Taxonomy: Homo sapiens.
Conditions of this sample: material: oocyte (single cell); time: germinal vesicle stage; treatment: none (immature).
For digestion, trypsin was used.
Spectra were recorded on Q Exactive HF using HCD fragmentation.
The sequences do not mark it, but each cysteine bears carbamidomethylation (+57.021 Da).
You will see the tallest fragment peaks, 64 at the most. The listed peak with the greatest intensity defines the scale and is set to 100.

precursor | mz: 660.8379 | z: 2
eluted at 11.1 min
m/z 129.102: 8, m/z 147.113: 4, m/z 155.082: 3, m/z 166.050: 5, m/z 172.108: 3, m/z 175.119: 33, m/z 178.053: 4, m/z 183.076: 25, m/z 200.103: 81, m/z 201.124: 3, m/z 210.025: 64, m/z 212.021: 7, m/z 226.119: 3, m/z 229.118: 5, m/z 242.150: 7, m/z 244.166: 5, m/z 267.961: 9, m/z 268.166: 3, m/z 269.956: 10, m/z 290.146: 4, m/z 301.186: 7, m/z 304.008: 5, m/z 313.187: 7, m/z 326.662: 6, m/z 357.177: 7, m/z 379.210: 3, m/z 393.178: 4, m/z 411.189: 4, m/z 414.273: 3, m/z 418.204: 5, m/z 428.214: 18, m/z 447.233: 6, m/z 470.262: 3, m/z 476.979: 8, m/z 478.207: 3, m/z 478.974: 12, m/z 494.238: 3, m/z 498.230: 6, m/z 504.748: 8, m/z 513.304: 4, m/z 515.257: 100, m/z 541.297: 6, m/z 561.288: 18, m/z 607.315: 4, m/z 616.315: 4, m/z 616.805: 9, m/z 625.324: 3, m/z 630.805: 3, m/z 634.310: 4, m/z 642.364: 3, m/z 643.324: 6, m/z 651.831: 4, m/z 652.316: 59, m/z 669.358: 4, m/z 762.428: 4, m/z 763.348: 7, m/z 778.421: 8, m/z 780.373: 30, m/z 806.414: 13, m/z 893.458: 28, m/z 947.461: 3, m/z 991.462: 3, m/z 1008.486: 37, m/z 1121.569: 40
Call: AQLDLQHPQDR
Chance of being right: 99%
Modified residues: none; Elemental formula: C55H89N19O19; Monoisotopic mass: 1319.6582 Da; Share of listed intensity explained: 77%; Bond coverage: 10 of 10; Species: Homo sapiens
Fragment assignments: {"172.108": "a2", "175.119": "y1", "183.076": "b2-17", "200.103": "b2", "201.124": "int. LD-28", "226.119": "int. PQ", "229.118": "int. LD", "242.150": "int. QL", "290.146": "y2", "313.187": "b3", "326.662": "y5^2+", "357.177": "int. QLD", "379.210": "int. LQH", "411.189": "b4-17", "418.204": "y3", "428.214": "b4", "447.233": "y7^2+", "470.262": "int. QLDL", "478.207": "int. HPQD", "494.238": "int. DLQH", "498.230": "y4-17", "504.748": "y8^2+", "513.304": "a5", "515.257": "y4", "541.297": "b5", "561.288": "y9^2+", "616.315": "y10-18^2+", "616.805": "y10-17^2+", "625.324": "y10^2+", "634.310": "y5-18", "651.831": "precursor-18^2+", "652.316": "y5", "669.358": "b6", "763.348": "y6-17", "778.421": "a7", "780.373": "y6", "806.414": "b7", "893.458": "y7", "991.462": "y8-17", "1008.486": "y8", "1121.569": "y9"}